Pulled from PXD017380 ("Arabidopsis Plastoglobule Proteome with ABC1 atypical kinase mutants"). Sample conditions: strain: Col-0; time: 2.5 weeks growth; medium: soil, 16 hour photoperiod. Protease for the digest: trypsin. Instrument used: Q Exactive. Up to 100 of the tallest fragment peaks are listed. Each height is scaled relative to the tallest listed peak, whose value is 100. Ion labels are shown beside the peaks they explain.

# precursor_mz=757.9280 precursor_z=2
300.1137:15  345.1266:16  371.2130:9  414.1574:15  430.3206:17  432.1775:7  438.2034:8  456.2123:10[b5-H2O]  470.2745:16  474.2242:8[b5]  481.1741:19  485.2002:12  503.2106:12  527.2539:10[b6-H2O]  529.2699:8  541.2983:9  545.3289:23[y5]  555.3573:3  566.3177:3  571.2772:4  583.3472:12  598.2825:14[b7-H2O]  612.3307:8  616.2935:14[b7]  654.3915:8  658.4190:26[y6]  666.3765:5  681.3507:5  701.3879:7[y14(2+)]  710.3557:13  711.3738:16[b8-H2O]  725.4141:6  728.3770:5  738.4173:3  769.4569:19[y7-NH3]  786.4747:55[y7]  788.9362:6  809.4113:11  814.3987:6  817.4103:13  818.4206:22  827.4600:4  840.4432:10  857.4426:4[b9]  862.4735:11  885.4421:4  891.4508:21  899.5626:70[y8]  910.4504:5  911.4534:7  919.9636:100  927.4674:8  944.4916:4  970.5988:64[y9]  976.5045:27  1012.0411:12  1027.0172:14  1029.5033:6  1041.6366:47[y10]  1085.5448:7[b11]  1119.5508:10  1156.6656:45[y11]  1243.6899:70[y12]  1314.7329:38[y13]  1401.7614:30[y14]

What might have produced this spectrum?
#1 LSASDAAIQLDLIGK [99%]

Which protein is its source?
Pentatricopeptide repeat-containing protein At1g02150 (At1g02150, Q8LPS6), residues 134 to 148 (shared; other genes: 2).